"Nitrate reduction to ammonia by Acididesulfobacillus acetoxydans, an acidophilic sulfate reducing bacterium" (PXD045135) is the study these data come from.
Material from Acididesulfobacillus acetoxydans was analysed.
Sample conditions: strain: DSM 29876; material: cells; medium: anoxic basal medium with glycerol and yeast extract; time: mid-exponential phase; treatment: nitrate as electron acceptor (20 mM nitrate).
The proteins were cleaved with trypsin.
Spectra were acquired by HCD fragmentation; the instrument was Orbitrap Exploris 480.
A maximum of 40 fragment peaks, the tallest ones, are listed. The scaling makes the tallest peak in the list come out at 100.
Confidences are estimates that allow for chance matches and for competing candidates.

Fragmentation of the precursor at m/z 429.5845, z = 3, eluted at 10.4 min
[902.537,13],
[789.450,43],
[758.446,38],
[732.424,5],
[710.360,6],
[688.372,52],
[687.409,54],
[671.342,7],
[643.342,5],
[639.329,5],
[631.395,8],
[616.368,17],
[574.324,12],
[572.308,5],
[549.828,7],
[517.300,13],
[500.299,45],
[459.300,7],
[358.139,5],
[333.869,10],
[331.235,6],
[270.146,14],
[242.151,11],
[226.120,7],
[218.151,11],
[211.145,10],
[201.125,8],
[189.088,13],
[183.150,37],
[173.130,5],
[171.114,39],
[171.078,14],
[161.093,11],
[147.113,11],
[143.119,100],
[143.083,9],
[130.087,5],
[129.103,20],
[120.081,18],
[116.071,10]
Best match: STVPIGTGDKIAK - 99%
Elemental formula: C56H99N15O19
Calculated monoisotopic mass: 1285.7242 Da
Precursor error: +5.8 ppm
Backbone bonds with an ion: 8 of 12
Source protein: UDP-glucose 6-dehydrogenase (DEACI_2094, A0A8S0WR88)
Protein positions: 118-130
Organism: Acididesulfobacillus acetoxydans
Observed mass: 1285.732 Da
Order not fixed by the main ion series: S1-T2, T7-K10
Peak labels:
y1-H2O: 129.103
y1-NH3: 130.087
y1: 147.113
a2: 161.093
b2-H2O: 171.078
b2: 189.088
y2-NH3: 201.125
y2: 218.151
b3-H2O: 270.146
y3: 331.235
y10 3+: 333.869
y10 2+: 500.299
y11 2+: 549.828
y7: 732.424
y8: 789.450
y9: 902.537